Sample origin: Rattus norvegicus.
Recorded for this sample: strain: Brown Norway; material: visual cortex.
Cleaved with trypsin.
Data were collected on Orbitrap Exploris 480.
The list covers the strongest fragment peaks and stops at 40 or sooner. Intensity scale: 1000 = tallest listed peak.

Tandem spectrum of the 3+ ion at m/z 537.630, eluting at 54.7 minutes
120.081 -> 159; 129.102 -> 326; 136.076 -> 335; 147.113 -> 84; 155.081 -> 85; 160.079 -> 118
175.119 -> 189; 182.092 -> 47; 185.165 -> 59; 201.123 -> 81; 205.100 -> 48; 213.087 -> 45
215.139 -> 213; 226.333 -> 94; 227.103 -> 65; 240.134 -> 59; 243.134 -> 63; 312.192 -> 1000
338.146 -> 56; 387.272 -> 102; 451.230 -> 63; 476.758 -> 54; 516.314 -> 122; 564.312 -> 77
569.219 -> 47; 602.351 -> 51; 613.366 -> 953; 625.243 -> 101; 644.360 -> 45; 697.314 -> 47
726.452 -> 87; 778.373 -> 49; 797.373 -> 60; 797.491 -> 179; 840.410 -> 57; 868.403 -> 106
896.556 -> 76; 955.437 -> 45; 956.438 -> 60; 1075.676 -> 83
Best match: QAEEEKVALPELVR
Assignment confidence: confident, 99%
Mods: none
Cleavages seen: 7 of 13
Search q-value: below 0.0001
Source protein: Ubiquitin carboxyl-terminal hydrolase (Usp5, A6ILL7)
Position in protein: 511-524
Organism: Rattus norvegicus
Measured neutral mass: 1609.868 Da
Order taken from the database: Q1-K6, L12-V13
Peak assignments:
mz,ion
175.119,y1
182.092,b2-H2O
387.272,y3
516.314,y4
569.219,b5-H2O
613.366,y5
697.314,b6-H2O
726.452,y6
797.373,b7-NH3
797.491,y7
868.403,b8-NH3
896.556,y8